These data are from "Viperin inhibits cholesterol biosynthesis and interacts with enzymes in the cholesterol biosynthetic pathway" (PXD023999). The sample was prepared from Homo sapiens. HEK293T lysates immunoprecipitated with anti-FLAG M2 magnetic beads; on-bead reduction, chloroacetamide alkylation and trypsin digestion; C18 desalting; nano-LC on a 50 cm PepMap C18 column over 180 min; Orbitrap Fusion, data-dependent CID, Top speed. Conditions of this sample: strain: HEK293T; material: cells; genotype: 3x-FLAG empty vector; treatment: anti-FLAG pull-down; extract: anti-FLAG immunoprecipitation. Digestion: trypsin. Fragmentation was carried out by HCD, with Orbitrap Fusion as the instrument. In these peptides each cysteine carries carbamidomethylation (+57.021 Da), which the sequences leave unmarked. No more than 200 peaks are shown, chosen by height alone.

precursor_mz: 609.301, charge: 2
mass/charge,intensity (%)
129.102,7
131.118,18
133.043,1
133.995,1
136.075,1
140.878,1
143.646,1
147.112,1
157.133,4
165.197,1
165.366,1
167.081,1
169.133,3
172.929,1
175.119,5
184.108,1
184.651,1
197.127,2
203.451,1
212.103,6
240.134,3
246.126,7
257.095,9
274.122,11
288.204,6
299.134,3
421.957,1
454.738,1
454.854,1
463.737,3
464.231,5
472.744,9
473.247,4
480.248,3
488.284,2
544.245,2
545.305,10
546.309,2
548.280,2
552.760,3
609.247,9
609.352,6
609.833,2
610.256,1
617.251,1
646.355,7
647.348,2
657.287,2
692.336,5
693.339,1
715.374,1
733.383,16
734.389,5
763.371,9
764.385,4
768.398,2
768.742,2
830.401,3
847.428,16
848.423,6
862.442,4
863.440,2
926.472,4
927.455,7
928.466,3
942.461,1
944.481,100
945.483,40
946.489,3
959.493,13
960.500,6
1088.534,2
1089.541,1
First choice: LCPNSTGAEIR
Estimated confidence: 99%
Calculated mass: 1216.5870 Da
Intensity explained: 66%
Bonds covered: 9 of 10
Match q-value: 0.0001
From protein: 26S proteasome regulatory subunit 7 (PSMC2, P35998)
Position in protein: 376-386
Organism: Homo sapiens
Order not shown by the fragments: A8-E9
Peak annotations: immonium C(cam) = 133.043, y1 = 175.119, int. PN-CO = 184.108, int. PN = 212.103, a2 = 246.126, b2 = 274.122, y2 = 288.204, int. PNS = 299.134, y9-H2O(2+) = 463.737, y9-NH3(2+) = 464.231, y9(2+) = 472.744, y9(2+) isotope = 473.247, y4 = 488.284, y10-NH3(2+) = 544.245, y5 = 545.305, y5 isotope = 546.309, y10(2+) = 552.760, y6 = 646.355, y7-H2O = 715.374, y7 = 733.383, y7 isotope = 734.389, y8-NH3 = 830.401, y8 = 847.428, y9-H2O = 926.472, y9-NH3 = 927.455, y9-NH3 isotope = 928.466, y9 = 944.481, y9 isotope = 945.483, y9 2nd isotope = 946.489
Looks chimeric with: KEPVAGSPFER (2+), giving y4 = 548.280, y6 = 692.336, y7 = 763.371, y8 = 862.442, y9 = 959.493, y10 = 1088.534